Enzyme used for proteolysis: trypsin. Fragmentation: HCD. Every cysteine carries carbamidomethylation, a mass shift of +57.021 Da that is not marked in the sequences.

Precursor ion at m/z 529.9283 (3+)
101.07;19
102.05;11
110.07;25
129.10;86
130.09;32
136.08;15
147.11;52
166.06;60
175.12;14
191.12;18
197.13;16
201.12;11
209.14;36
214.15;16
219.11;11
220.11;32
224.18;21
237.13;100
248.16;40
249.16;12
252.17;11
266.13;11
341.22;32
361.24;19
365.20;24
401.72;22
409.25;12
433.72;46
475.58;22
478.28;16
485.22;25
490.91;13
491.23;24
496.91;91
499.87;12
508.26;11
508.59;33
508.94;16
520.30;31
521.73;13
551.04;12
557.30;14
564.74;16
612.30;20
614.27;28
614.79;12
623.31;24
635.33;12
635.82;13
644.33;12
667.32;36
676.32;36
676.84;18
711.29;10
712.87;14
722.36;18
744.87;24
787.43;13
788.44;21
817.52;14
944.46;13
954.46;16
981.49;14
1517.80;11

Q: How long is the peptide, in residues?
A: 13 amino acid residues.

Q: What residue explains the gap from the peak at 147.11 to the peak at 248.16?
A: The gap is 101.05, which matches threonine (T), residue mass 101.05.

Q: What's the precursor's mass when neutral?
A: Take the m/z, subtract 1.00728, multiply what remains by 3, and you get 1586.763 Da.

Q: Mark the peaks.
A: 147.11 -> y1, 248.16 -> y2, 361.24 -> y3, 623.31 -> y5, 433.72 -> y7^2, 491.23 -> y8^2, 612.30 -> y10^2, 676.32 -> y11^2, 496.91 -> y12^3, 237.13 -> b2, 365.20 -> b3, 478.28 -> b4, 722.36 -> b6, 614.27 -> b10^2, 129.10 -> y1-H2O, 130.09 -> y1-NH3, 401.72 -> y7-CH4SO^2, 667.32 -> y11-H2O^2, 209.14 -> a2, 508.59 -> precursor-CH4SO^3, 508.26 -> int HQLE, 101.07 -> imm(Q), 102.05 -> imm(E), 110.07 -> imm(H)

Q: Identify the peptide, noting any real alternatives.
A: VHQLEDDKM[+15.9949]DITK, 0.99